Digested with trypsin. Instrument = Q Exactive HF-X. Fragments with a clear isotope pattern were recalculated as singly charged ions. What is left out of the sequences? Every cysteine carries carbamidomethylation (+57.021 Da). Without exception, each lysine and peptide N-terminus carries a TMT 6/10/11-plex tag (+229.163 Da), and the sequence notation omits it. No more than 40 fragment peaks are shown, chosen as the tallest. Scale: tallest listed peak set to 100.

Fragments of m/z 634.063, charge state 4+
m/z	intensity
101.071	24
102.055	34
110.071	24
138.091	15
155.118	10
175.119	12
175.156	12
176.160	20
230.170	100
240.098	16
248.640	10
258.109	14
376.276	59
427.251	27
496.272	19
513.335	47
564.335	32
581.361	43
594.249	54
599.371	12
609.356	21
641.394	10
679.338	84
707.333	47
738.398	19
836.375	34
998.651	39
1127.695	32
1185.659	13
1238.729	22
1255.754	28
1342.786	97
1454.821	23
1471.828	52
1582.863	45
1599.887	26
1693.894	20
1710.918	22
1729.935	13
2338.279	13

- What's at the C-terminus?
  Lysine, i.e. K.

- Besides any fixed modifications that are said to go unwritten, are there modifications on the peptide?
  The answer is yes: phosphorylation on S1 and phosphorylation on S3.

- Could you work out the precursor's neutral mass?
  2532.223 Da = 4 × (m/z − 1.00728).

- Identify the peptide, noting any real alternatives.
  S(+79.97)QS(+79.97)IEQESQEKQHK
ID confidence: near certain, 99%

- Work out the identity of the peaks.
  y1 at 376.276; y2 at 513.335; y3 at 641.394; y4 at 998.651; y5 at 1127.695; y6 at 1255.754; y7 at 1342.786; y8 at 1471.828; y9 at 1599.887; y6-NH3 at 1238.729; y9-NH3 at 1582.863; y10-H2O at 1710.918; b2-H3PO4 at 427.251; b3-H3PO4 at 594.249; b4-H3PO4 at 707.333; b5-H3PO4 at 836.375; internal EQ-H2O at 240.098; internal EQ at 258.109; imm. Q at 101.071; imm. E at 102.055; imm. H at 110.071; intact tag at 230.170

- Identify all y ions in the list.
  y1, y2, y3, y4, y5, y6, y7, y8 and y9.